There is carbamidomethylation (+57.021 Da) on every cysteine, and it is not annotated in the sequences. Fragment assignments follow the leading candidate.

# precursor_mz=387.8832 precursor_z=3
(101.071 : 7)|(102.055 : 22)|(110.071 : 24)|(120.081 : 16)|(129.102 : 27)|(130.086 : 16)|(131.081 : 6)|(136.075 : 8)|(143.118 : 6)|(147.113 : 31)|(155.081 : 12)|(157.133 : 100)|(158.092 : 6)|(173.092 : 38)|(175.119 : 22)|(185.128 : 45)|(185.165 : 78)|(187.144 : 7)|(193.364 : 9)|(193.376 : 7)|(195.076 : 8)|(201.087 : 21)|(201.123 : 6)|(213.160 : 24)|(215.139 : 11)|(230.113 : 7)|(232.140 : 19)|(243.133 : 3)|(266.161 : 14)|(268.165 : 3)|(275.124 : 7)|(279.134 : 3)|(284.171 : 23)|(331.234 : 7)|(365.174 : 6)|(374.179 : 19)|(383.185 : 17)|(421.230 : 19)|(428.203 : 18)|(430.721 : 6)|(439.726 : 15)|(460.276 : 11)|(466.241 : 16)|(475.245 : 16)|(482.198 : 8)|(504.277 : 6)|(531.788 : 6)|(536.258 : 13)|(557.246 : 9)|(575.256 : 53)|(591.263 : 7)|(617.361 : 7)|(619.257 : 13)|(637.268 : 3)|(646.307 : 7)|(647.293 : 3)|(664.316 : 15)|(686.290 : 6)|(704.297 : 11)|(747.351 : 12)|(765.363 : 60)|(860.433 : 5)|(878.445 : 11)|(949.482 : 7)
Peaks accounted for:
147.11 → y1
284.17 → y2
421.23 → y3
536.26 → y4
664.32 → y5
765.36 → y6
383.19 → y6²⁺
878.45 → y7
439.73 → y7²⁺
949.48 → y8
475.25 → y8²⁺
531.79 → y9²⁺
213.16 → b2
129.10 → y1-H2O
130.09 → y1-NH3
266.16 → y2-H2O
647.29 → y5-NH3
747.35 → y6-H2O
374.18 → y6-H2O²⁺
860.43 → y7-H2O
430.72 → y7-H2O²⁺
466.24 → y8-H2O²⁺
185.17 → a2
157.13 → LA-CO internal
185.13 → LA internal
187.14 → LT-CO internal
215.14 → LT internal
230.11 → TQ internal
275.12 → HH internal
482.20 → TQN[Deamidated]H internal
101.07 → Imm-Q
110.07 → Imm-H
Suggested sequence: VLALTQN[Deamidated]HHK
Probability correct: 98%
Molecular formula: C51H84N16O15 | Mass error: -2.1 ppm | Cleavages seen: 9 of 9 | Protein's organism: Homo sapiens | Observed mass: 1160.628 Da

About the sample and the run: Source species: Homo sapiens. Fragmentation type: HCD.